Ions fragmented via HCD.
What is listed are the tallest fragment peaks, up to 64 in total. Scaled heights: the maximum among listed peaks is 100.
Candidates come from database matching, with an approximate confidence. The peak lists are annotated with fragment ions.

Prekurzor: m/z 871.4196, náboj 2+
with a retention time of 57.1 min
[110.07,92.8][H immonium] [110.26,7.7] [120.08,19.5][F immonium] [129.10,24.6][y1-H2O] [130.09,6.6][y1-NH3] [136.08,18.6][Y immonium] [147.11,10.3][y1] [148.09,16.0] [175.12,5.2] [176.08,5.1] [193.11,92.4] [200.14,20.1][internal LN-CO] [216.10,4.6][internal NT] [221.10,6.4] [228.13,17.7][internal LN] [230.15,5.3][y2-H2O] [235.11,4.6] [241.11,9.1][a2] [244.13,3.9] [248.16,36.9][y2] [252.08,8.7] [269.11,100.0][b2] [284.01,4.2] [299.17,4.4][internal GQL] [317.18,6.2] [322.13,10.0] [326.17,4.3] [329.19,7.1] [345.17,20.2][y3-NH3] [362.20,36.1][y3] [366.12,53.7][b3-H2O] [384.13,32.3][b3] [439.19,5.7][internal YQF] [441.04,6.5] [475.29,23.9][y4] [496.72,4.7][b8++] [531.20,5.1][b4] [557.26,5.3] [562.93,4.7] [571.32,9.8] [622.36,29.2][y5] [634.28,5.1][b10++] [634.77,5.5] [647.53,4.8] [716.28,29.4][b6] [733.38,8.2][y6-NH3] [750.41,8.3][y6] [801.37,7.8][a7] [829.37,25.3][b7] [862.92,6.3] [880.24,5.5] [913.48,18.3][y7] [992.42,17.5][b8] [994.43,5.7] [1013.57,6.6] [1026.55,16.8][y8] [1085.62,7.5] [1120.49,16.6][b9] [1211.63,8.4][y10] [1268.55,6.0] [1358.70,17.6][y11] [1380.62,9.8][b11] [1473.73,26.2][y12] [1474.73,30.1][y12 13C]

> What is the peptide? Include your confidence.
HMDFGQLYQFLNTK
Assignment confidence: confident, 99%

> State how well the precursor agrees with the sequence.
The error is -2.7 ppm relative to the theoretical m/z of 871.4220.